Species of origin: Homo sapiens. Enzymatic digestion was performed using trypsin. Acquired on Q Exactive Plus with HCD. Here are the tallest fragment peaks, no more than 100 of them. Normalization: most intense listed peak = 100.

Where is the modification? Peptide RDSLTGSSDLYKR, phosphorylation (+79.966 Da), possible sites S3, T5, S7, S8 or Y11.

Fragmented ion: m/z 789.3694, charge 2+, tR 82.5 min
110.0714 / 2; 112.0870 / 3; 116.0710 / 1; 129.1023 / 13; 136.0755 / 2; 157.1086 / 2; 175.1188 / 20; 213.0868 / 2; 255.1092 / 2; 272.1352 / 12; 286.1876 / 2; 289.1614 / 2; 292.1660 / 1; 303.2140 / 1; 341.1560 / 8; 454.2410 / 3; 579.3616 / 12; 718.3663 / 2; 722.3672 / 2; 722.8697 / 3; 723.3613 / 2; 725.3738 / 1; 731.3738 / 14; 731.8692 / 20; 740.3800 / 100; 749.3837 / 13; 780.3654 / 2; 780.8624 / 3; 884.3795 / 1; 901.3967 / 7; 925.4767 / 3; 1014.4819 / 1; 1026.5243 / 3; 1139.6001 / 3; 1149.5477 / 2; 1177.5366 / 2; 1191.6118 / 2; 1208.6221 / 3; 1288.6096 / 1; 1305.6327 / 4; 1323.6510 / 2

Ion(s) y9 at 1026.5243 and y10 at 1139.6001: match for S3, no match for T5. The ions y8 at 925.4767, y9 at 1026.5243 and y10 at 1139.6001 fit S3 and not S7. The site that agrees with y8 at 925.4767, y9 at 1026.5243 and y10 at 1139.6001 is S3 and not S8. It is on S3, making the peptide RDS[Phospho]LTGSSDLYKR.

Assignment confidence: 0.99
Ions assigned:
y1 175.1188
y2 303.2140
y4 579.3616
y8 925.4767
y9 1026.5243
y10 1139.6001
b2 272.1352
y1-H2O 157.1086
y2-NH3 286.1876
y11-H3PO4 1208.6221
y12-H3PO4 1323.6510
b2-NH3 255.1092
b3-H3PO4 341.1560
b4-H3PO4 454.2410
b9-H3PO4 901.3967
b10-H3PO4 1014.4819
b12-H3PO4 1305.6327
prec-H3PO4++ 740.3800
prec-H2O++ 780.3654
prec-NH3++ 780.8624
int. YK 292.1660
Imm-R-NH3 112.0870
Imm-Y 136.0755